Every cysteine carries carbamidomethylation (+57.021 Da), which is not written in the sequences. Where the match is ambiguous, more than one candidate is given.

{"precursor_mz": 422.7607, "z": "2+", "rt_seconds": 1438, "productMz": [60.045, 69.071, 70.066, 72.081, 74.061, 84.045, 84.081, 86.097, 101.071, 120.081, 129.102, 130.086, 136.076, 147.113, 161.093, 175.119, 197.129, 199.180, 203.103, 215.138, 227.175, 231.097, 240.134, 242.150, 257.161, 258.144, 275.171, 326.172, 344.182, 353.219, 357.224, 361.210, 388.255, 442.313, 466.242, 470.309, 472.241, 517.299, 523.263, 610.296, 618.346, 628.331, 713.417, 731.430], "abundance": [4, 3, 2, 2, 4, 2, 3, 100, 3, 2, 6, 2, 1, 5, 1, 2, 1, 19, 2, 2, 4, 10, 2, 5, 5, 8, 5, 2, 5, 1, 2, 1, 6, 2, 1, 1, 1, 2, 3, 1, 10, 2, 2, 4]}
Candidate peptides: {"ILTELQK": "50%", "LLTELQK": "50%"}
Fragment annotation (best match): {"74.061": "Imm-T", "84.045": "Imm-E-H2O", "84.081": "Imm-K-NH3", "86.097": "Imm-L/I", "101.071": "Imm-Q", "129.102": "y1-H2O", "130.086": "y1-NH3", "147.113": "y1", "197.129": "int LT-H2O", "199.180": "a2", "203.103": "int TE-CO", "215.138": "int LT", "227.175": "b2", "231.097": "int TE", "242.150": "int LQ", "257.161": "y2-H2O", "258.144": "y2-NH3", "275.171": "y2", "326.172": "int LTE-H2O", "344.182": "int LTE", "388.255": "y3", "472.241": "int TELQ", "517.299": "y4", "618.346": "y5", "713.417": "y6-H2O", "731.430": "y6"}

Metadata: The enzyme used for digestion was trypsin. Spectra from Q Exactive, fragmentation method HCD.